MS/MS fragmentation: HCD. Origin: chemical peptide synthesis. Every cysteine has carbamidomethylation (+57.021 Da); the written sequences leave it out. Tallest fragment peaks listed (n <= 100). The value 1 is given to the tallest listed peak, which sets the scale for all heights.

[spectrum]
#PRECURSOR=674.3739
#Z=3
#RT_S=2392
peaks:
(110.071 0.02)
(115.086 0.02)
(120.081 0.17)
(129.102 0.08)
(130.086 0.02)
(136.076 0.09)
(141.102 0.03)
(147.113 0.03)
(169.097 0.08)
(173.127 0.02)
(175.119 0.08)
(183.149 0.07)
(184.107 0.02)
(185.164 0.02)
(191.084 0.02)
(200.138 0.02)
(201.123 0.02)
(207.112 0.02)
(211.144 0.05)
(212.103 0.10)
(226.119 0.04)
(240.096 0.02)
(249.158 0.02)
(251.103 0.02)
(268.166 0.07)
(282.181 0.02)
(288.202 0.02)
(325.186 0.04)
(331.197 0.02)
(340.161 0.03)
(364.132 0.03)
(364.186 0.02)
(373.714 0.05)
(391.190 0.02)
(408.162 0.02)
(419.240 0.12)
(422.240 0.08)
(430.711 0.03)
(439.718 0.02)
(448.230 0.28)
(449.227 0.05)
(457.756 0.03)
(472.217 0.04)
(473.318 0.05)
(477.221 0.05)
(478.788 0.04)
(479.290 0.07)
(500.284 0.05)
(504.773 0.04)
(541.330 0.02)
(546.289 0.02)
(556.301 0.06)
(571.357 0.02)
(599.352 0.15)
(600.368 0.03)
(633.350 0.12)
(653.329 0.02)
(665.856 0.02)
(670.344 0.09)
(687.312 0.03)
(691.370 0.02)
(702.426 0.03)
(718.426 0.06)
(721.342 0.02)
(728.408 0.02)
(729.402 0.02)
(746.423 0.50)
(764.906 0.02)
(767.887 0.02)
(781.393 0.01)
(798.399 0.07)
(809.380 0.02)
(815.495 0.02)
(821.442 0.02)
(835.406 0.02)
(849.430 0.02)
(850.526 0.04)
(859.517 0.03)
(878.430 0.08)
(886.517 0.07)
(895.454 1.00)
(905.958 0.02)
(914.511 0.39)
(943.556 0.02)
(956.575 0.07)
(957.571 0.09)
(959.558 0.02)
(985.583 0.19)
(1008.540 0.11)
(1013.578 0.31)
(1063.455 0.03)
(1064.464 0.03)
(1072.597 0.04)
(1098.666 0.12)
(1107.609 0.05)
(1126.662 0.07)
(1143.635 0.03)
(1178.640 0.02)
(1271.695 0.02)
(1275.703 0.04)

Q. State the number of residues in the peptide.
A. The peptide is 17 residues long.

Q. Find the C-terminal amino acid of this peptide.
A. R (arginine).

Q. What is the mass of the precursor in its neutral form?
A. The expression (m/z − 1.00728) × 3 evaluates to 2020.100 Da.

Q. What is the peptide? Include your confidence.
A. RITEVFPAVIPQNHPFR
Probability correct: 99%
Also possible: none

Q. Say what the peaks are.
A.
895.454	y7
746.423	b6
914.511	b8
1013.578	b9
448.230	y7++
985.583	a9
120.081	immonium F
599.352	b5
1098.666	a10
419.240	y3
1008.540	y8
670.344	y5
422.240	b7++
169.097	internal PA
175.119	y1
878.430	y7-NH3
1126.662	b10
183.149	internal IP-CO
798.399	y6
268.166	internal PAV
886.517	a8
556.301	y4
718.426	a6
500.284	b4
211.144	internal IP
477.221	internal PQNH
1107.609	y9
373.714	b6++
1275.703	y11
226.119	internal PQ
504.773	y8++
340.161	internal PQN
457.756	b8++
141.102	internal PA-CO
110.071	immonium H
1178.640	y10
391.190	y6-NH3++
728.408	b6-H2O
439.718	y7-NH3++
571.357	a5
721.342	internal PQNHPF

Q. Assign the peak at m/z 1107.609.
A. It is y9 at m/z 1107.609: the last 9 residues (VIPQNHPFR), charge 1+.

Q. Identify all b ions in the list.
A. b4, b5, b6, b7, b8, b9 and b10.

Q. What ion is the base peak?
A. Ion: y7. m/z: 895.454. Corresponds to the last 7 residues (PQNHPFR), charge 1+.